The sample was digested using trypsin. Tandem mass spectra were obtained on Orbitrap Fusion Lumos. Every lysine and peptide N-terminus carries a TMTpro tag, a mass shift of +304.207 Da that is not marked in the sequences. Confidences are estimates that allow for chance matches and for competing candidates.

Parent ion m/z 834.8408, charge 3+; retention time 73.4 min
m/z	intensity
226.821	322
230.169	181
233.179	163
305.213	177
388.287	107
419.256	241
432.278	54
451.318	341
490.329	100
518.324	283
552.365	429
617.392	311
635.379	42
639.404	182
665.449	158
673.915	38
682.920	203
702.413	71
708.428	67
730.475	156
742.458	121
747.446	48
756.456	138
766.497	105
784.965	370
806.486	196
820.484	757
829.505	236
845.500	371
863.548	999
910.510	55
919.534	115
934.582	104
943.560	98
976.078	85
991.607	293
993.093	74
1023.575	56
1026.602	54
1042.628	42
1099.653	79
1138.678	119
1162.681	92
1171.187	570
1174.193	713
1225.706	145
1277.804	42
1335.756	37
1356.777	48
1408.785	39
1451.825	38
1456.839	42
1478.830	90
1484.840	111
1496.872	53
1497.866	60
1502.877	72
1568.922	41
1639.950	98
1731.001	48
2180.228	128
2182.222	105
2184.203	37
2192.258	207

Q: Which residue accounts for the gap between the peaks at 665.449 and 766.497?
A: The interval measures 101.048 and matches threonine (T), residue mass 101.048.

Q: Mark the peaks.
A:
451.318 y1
552.365 y2
665.449 y3
766.497 y4
863.548 y5
432.278 y5 2+
934.582 y6
991.607 y7
1138.678 y8
1225.706 y9
829.505 y10 2+
943.560 y12 2+
993.093 y13 2+
1042.628 y14 2+
419.256 b1
518.324 b2
617.392 b3
730.475 b4
845.500 b5
1277.804 b6
639.404 b6 2+
682.920 b7 2+
756.456 b8 2+
1568.922 b9
784.965 b9 2+
1639.950 b10
820.484 b10 2+
919.534 b12 2+
976.078 b13 2+
1026.602 b14 2+
673.915 b7-H2O 2+
747.446 b8-H2O 2+
490.329 a2
305.213 tag ion

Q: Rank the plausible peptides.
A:
  NVVLDKSFGAPTITK (confident, 99%)

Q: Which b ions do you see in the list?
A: b1, b2, b3, b4, b5, b6, b7, b8, b9, b10, b12, b13 and b14.

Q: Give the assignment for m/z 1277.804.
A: Peak at m/z 1277.804, assigned b6: the first 6 residues (NVVLDK), charge 1+.

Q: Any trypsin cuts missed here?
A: Cleavage did not occur after K6; the total is 1.

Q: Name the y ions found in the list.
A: y1, y2, y3, y4, y5, y6, y7, y8, y9, y10, y12, y13 and y14.